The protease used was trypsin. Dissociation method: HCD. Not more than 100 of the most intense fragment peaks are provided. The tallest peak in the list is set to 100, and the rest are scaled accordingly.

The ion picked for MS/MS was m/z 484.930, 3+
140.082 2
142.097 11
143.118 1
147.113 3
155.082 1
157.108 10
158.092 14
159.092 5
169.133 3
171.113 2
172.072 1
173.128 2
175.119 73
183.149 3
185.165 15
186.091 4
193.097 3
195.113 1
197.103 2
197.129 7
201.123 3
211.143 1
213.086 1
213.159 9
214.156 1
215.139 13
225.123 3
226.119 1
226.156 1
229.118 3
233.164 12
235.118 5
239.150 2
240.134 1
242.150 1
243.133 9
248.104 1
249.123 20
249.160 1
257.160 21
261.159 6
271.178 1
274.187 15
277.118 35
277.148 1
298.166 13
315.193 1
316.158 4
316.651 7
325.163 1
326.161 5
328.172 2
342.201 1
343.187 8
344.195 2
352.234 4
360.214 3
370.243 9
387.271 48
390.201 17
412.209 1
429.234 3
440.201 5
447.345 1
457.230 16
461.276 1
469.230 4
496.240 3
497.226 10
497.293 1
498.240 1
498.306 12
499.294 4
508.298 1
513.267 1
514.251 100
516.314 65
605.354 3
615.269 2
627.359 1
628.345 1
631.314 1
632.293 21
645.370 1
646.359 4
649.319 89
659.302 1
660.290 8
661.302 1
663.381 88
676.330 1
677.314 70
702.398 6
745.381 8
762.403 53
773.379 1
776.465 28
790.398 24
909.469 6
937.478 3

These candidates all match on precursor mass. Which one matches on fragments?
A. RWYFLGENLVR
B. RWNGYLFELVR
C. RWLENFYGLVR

Answer: B, RWNGYLFELVR.

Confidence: secure
Fragment annotation: y1-H2O 157.11, y1-NH3 158.09, imm(W) 159.09, internal-NG 172.07, y1 175.12, internal-LV-CO 185.17, internal-LV 213.16, internal-EL-CO 215.14, internal-EL-H2O 225.12, b3^2 229.12, internal-LF-CO 233.16, internal-EL 243.13, internal-FE-CO 249.12, y2-NH3 257.16, internal-LF 261.16, y2 274.19, internal-FE 277.12, a2 315.19, b2-NH3 326.16, internal-ELV 342.20, b2 343.19, y3-NH3 370.24, y3 387.27, internal-LFE 390.20, a3 429.23, b3-NH3 440.20, b3 457.23, b4-H2O 496.24, b4-NH3 497.23, y4-H2O 498.31, b4 514.25, y4 516.31, y5-H2O 645.37, y5-NH3 646.36, a5 649.32, b5-H2O 659.30, b5-NH3 660.29, y5 663.38, b5 677.31, a6 762.40, b6-NH3 773.38, y6 776.47, b6 790.40